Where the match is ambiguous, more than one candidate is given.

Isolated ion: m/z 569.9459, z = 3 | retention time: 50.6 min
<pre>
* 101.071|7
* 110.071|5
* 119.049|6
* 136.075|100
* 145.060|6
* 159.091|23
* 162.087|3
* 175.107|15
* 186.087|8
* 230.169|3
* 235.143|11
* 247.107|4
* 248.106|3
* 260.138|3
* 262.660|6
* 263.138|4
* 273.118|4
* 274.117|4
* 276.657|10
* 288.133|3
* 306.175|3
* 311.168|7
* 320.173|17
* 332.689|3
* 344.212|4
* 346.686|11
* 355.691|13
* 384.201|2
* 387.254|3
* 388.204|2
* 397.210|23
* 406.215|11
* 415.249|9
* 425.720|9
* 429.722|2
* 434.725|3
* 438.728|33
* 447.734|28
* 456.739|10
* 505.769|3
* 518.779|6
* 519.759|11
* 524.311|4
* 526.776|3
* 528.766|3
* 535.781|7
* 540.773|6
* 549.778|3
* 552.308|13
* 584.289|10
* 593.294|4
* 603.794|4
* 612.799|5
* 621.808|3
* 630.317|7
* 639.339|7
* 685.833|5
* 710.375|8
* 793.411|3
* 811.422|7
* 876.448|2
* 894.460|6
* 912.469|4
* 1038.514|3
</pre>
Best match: (+229.16)-NAHSATTWSGQYVG (0.99)
PTMs: a TMT 6/10/11-plex tag on the N-terminus; Monoisotopic mass: 1706.8215 Da; Share of listed intensity explained: 77%; Organism: Streptomyces avidinii; Observed mass: 1706.816 Da; Order not fixed by the main ion series: V13-G14
Explained peaks:
y2 175.107
b1 344.212
b2 415.249
b3 552.308
b3^2+ 276.657
b4 639.339
b4^2+ 320.173
b5 710.375
b5^2+ 355.691
b6 811.422
b6^2+ 406.215
b7 912.469
b7^2+ 456.739
b8^2+ 549.778
b9^2+ 593.294
b10^2+ 621.808
b11^2+ 685.833
b4-18^2+ 311.168
b5-18^2+ 346.686
b6-18 793.411
b6-18^2+ 397.210
b7-18 894.460
b7-18^2+ 447.734
b8-18^2+ 540.773
b9-18^2+ 584.289
b10-18^2+ 612.799
a2 387.254
a3 524.311
internal-SG 145.060
internal-GQ 186.087
internal-YV-28 235.143
internal-TW-28 260.138
internal-YV 263.138
internal-SGQ 273.118
internal-WS 274.117
internal-TW 288.133
imm Q 101.071
imm H 110.071
imm Y 136.075
imm W 159.091
whole tag 230.169

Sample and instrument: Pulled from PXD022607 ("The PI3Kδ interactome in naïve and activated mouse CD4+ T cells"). The sample was taken from Mus musculus. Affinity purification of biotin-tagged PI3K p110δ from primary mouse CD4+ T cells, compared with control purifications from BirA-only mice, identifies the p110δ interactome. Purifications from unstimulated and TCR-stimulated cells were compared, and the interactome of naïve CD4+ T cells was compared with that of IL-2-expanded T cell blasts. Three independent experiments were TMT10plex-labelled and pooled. Sample details: material: CD4+ T cell blasts; extract: streptavidin affinity purification; mixed: p110δ-AviTag vs control pull-down, unstimulated vs TCR-stimulated. The proteins were cleaved with trypsin. Note that the data were acquired on Q Exactive Plus with HCD fragmentation.